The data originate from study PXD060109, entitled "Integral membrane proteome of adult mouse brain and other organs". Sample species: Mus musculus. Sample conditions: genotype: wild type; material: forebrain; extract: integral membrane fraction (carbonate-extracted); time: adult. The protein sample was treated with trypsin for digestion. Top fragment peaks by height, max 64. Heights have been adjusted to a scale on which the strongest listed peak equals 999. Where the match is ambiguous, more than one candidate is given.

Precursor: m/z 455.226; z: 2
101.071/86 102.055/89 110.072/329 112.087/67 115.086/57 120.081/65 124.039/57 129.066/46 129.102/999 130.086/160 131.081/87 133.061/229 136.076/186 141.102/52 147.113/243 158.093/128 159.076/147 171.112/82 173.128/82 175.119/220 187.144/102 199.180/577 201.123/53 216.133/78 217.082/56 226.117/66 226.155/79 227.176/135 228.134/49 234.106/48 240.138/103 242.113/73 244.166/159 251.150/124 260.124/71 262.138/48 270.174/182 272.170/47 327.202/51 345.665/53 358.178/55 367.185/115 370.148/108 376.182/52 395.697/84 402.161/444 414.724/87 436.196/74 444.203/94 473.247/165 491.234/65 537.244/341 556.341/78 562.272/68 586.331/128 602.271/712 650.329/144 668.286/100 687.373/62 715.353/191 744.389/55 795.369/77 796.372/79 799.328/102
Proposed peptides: {"TGTLTM[+15.9949]NR": "99%"}
Calculated mass: 908.4386 Da; Neutral mass: 908.437 Da; Residues the ladder does not order: T1-G2, M6-N7
Interpreted peaks: Imm-R-NH3 at 112.087, a2 at 131.081, y1-NH3 at 158.093, b2 at 159.076, y1 at 175.119, b3-H2O at 242.113, b3 at 260.124, y6-H2O++ at 367.185, y7-H2O++ at 395.697, y3 at 436.196, y4-CH4SO at 473.247, y4 at 537.244, y5-CH4SO at 586.331, y5 at 650.329, y6-CH4SO at 687.373